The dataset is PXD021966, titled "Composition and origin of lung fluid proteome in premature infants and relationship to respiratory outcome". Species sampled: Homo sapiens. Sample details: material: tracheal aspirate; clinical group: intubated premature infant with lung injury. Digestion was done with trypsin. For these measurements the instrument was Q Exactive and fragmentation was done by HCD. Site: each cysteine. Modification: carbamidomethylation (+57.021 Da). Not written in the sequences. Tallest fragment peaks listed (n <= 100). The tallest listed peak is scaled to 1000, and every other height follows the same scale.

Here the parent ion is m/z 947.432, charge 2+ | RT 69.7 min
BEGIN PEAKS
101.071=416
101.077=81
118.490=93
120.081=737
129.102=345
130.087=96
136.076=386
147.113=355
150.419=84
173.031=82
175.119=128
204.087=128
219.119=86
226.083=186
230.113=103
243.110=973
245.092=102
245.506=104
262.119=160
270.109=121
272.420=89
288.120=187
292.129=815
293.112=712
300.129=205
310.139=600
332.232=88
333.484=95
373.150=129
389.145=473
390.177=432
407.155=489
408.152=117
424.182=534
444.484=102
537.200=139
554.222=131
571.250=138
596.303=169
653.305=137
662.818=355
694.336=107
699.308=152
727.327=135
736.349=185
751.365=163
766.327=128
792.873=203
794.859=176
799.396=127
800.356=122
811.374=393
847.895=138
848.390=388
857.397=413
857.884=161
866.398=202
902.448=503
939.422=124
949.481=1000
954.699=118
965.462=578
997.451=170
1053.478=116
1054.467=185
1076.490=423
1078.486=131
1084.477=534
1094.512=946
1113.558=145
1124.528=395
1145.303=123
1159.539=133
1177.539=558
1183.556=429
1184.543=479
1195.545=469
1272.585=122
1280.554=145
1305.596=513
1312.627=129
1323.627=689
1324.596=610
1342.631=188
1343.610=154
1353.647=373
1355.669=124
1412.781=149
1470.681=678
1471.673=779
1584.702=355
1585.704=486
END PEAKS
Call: EGTINVHDVETQFNQY
Assignment confidence: 99%
Chemical formula: C82H120N22O30; Calculated monoisotopic mass: 1892.8541 Da; Share of listed intensity explained: 53%; Bond coverage: 10 of 15; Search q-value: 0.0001; Protein's organism: Homo sapiens; Order taken from the database: E1-T3, I4-V6, Q15-Y16
Labelled peaks: [(310.14, "y2"), (424.18, "y3"), (571.25, "y4"), (699.31, "y5"), (800.36, "y6"), (1280.55, "y10"), (288.12, "b3"), (751.37, "b7"), (866.40, "b8"), (965.46, "b9"), (1094.51, "b10"), (1195.55, "b11"), (1323.63, "b12"), (1470.68, "b13"), (792.87, "b14++"), (292.13, "y2-H2O"), (293.11, "y2-NH3"), (407.16, "y3-NH3"), (554.22, "y4-NH3"), (270.11, "b3-H2O"), (596.30, "b6-H2O"), (848.39, "b8-H2O"), (1076.49, "b10-H2O"), (1177.54, "b11-H2O"), (1305.60, "b12-H2O"), (653.31, "b12-H2O++"), (727.33, "b13-NH3++"), (847.90, "b15-H2O++"), (230.11, "TQ internal"), (243.11, "NQ internal"), (262.12, "FN internal"), (390.18, "QFN internal"), (101.07, "imm. Q"), (120.08, "imm. F"), (136.08, "imm. Y"), (1471.67, "b13 M+1")]